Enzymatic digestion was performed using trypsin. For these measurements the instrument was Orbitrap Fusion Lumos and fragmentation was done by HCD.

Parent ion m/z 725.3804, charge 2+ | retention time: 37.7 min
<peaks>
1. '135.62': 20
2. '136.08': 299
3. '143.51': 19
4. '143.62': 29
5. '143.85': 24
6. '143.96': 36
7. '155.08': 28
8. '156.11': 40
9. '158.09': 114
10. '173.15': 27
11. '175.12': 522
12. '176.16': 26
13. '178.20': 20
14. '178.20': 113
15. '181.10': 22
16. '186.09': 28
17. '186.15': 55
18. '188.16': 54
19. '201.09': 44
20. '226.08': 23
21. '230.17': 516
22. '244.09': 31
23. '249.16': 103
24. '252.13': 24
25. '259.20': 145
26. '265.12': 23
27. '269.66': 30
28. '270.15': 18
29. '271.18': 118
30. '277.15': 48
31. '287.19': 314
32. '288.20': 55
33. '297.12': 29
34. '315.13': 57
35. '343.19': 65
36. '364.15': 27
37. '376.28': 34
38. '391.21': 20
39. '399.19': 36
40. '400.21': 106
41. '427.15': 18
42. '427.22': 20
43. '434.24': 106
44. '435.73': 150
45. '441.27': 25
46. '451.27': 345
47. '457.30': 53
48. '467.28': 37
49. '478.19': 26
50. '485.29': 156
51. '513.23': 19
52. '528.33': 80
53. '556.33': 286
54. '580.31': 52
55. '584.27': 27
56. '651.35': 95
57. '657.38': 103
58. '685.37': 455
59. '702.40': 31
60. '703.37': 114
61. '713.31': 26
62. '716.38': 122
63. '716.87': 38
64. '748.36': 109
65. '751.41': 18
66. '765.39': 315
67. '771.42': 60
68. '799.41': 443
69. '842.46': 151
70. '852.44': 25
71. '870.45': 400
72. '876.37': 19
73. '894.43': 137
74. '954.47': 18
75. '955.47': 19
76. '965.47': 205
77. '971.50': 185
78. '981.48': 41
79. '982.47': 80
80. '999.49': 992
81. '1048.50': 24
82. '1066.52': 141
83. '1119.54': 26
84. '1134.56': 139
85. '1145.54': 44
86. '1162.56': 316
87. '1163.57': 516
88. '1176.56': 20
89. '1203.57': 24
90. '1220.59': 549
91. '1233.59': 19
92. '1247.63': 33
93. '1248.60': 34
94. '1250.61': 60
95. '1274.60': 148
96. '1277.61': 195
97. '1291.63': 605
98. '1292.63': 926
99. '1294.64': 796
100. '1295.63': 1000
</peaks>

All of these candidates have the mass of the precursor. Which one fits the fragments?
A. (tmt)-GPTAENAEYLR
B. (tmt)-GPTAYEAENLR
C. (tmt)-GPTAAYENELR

(A)

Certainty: 99%
Fragment assignments:
* 136.08 = imm(Y)
* 158.09 = y1-17
* 175.12 = y1
* 186.09 = internal-NA
* 201.09 = internal-AE
* 226.08 = internal-EN-18
* 230.17 = whole tag
* 244.09 = internal-EN
* 249.16 = internal-YL-28
* 252.13 = internal-PTA-18
* 259.20 = a1
* 270.15 = internal-PTA
* 271.18 = y2-17
* 277.15 = internal-YL
* 287.19 = b1
* 288.20 = y2
* 297.12 = internal-AEN-18
* 315.13 = internal-AEN
* 364.15 = internal-AEY
* 399.19 = internal-PTAE
* 434.24 = y3-17
* 451.27 = y3
* 457.30 = a3
* 467.28 = b3-18
* 478.19 = internal-NAEY
* 485.29 = b3
* 513.23 = internal-PTAEN
* 528.33 = a4
* 556.33 = b4
* 580.31 = y4
* 584.27 = internal-PTAENA
* 651.35 = y5
* 657.38 = a5
* 685.37 = b5
* 716.38 = prec-18(2+)
* 716.87 = prec-17(2+)
* 748.36 = y6-17
* 765.39 = y6
* 771.42 = a6
* 799.41 = b6
* 842.46 = a7
* 852.44 = b7-18
* 870.45 = b7
* 894.43 = y7
* 965.47 = y8
* 971.50 = a8
* 981.48 = b8-18
* 982.47 = b8-17
* 999.49 = b8
* 1048.50 = y9-18
* 1066.52 = y9
* 1134.56 = a9
* 1162.56 = b9
* 1163.57 = y10